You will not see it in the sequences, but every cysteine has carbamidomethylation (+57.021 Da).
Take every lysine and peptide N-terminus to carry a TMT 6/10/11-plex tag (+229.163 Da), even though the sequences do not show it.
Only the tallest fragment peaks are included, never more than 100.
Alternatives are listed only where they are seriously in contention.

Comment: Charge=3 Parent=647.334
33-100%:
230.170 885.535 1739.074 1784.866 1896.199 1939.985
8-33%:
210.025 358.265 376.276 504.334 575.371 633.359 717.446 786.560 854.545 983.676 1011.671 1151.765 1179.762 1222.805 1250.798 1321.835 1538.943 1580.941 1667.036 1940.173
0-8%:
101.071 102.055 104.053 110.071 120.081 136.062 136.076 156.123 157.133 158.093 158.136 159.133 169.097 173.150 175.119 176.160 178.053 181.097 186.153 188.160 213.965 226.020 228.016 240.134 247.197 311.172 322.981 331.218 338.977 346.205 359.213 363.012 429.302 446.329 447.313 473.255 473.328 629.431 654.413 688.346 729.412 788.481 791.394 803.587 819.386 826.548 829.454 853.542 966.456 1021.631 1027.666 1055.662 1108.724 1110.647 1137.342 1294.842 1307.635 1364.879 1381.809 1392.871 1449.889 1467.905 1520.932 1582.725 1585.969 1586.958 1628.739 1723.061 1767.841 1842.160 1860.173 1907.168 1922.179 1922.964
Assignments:
y1	376.276
y3	633.359
y11 2+	791.394
b1	359.213
b2	473.255
b4	688.346
b5	819.386
b6	966.456
b9	1307.635
y1-H2O	358.265
y5-NH3	829.454
a1	331.218
prec	1939.985
imm(Q)	101.071
imm(E)	102.055
imm(M)	104.053
imm(F)	120.081
intact tag	230.170
Proposed sequence: ENSQMFQGRPCK (high, 90%)
Share of listed intensity explained: 24%; Cleavages seen: 7 of 11; Species: Homo sapiens; Observed mass: 1938.980 Da; Order not fixed by the main ion series: S3-Q4, Q7-R9, P10-C11

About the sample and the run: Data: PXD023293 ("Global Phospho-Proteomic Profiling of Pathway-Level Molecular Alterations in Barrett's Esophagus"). The biological source of the sample is Homo sapiens. Recorded for this sample: material: esophageal biopsy; multiplexed: Barrett's esophagus, paired adjacent normal and non-Barrett's control biopsies. The protease here was trypsin. Instrument: Q Exactive HF-X. Fragment peaks have been charge-reduced to 1+ wherever their charge could be determined.